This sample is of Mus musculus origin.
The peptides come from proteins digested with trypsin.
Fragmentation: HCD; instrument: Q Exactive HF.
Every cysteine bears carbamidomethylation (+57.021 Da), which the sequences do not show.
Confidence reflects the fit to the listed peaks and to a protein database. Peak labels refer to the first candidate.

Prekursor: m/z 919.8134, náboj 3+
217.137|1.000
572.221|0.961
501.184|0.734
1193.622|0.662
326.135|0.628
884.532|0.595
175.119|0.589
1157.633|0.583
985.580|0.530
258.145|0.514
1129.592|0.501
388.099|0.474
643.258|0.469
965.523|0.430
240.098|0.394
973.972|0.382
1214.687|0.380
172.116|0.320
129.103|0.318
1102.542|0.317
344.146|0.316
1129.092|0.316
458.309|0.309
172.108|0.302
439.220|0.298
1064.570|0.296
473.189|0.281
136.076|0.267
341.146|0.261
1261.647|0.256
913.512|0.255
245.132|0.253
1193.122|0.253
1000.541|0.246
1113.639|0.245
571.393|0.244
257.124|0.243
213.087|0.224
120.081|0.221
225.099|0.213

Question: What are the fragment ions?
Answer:
ion	m/z
y1	175.12
y4	458.31
y5	571.39
y8	884.53
y9	985.58
y10	1113.64
y11	1214.69
y18^2+	1000.54
y19^2+	1064.57
y20^2+	1129.09
y21^2+	1193.12
b2	245.13
a2	217.14
int(QAG)	257.12
y20^2+ M+1	1129.59
y21^2+ M+1	1193.62

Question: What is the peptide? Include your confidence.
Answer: MLQQEQAGMREQLTQTGQQLGLIR, 99%

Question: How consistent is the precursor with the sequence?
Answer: With a calculated m/z of 919.8093, the error comes to +4.4 ppm.

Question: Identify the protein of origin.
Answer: Ciliary rootlet coiled-coil protein 2 (Crocc2, F6XLV1), residues 680 to 703.